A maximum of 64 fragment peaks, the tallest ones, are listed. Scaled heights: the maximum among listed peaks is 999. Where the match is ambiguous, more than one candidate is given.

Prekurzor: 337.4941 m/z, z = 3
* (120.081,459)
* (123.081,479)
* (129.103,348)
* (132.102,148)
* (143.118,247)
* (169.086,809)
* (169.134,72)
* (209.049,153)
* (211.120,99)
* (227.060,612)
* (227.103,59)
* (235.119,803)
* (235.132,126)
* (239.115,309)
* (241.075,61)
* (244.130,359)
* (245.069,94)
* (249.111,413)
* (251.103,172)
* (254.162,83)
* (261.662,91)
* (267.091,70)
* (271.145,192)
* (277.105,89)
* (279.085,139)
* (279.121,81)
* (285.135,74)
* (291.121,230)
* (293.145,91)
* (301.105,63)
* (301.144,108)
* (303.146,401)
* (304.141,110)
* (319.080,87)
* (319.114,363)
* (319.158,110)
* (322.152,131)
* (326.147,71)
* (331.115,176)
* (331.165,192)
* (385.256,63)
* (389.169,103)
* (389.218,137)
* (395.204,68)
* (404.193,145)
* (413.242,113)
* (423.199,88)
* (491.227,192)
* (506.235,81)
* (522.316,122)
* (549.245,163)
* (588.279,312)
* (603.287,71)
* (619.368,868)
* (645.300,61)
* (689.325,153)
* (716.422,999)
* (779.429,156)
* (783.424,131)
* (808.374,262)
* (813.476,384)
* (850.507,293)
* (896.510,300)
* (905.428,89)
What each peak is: y2 +HF at 303.146 | y3 +T at 404.193 | y4 +S at 491.227 | y5 +P at 588.279 | y6 +T at 689.325 | b3 +SPH at 322.152 | b4 +T at 423.199 | y2-H2O at 285.135 | y7-H2O at 808.374 | y8-H2O at 905.428 | a4 at 395.204 | immonium F at 120.081
Peptide matches:
* SPHTPSTHF	0.99
Mods: none | Mass error: -1.3 ppm | Cleavages seen: 5 of 8 | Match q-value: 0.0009 | Protein match: Transcription factor Dp-1 (TFDP1, Q14186) | Observed mass: 1009.460 Da | Residues the ladder does not order: S1-H3, H8-F9

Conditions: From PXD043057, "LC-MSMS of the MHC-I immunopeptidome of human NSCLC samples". Species: Homo sapiens. The sample: material: lung tumor tissue; clinical group: non-small cell lung carcinoma; extract: MHC class I immunoprecipitation (W6/32), eluted peptides. The peptides were not produced by a protease digestion step. Instrument used: orbitrap.